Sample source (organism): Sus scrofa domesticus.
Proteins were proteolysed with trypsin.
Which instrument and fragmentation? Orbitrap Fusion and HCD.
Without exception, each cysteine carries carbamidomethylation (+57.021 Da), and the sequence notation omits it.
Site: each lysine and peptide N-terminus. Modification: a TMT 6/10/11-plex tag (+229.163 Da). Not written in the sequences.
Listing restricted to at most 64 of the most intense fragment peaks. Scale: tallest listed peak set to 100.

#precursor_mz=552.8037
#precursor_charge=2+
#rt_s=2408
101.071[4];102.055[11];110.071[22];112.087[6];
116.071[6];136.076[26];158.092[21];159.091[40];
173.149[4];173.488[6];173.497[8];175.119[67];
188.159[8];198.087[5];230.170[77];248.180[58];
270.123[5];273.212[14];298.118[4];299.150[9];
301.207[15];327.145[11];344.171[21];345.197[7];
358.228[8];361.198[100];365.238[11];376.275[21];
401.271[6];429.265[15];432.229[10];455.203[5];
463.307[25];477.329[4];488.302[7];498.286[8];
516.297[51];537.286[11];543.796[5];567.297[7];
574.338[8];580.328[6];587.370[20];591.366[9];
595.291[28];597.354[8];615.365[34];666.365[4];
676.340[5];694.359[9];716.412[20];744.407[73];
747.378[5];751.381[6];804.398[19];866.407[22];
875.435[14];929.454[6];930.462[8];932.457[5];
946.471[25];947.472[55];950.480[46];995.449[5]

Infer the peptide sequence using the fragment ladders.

The precursor at m/z 552.8037, charge 2+, has a neutral mass of 1103.593 Da.

y ladder, read from the C-terminal end, beginning with water plus a proton (19.018):
y1 175.119: +156.101 = R
y2 361.198: +186.079 = W
y(n) 676.340: +315.142 = residues left unassigned
y(n) 747.378: +71.038 = A
y(n) 804.398: +57.020 = G
MH+ - last y ion: 300.20 = A with the terminal +229.16

The b series is read from the N-terminus and starts from a proton (1.007):
b1 301.207: +300.200 = A with the terminal +229.16
b2 358.228: +57.021 = G
b3 429.265: +71.037 = A
b4 516.297: +87.032 = S
b5 615.365: +99.068 = V
b6 744.407: +129.042 = E
Remainder from the last b ion to MH+ minus water: 342.18 = possibly R + W (order not shown)

Record: peptide AGASVEWR, matched; mass 1103.593 Da, calculated.

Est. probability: 99%
Interpreted peaks: 361.198 is y2, 230.170 is cleaved tag, 744.407 is b6, 175.119 is y1, 516.297 is b4, 159.091 is imm W, 615.365 is b5, 158.092 is y1-17, 344.171 is y2-17, 716.412 is a6, 587.370 is a5, 804.398 is y7, 429.265 is b3, 301.207 is b1, 273.212 is a1, 102.055 is imm E, 498.286 is b4-18, 597.354 is b5-18, 358.228 is b2, 488.302 is a4, 401.271 is a3, 112.087 is imm R-17, 543.796 is p-18^2+, 676.340 is y5, 747.378 is y6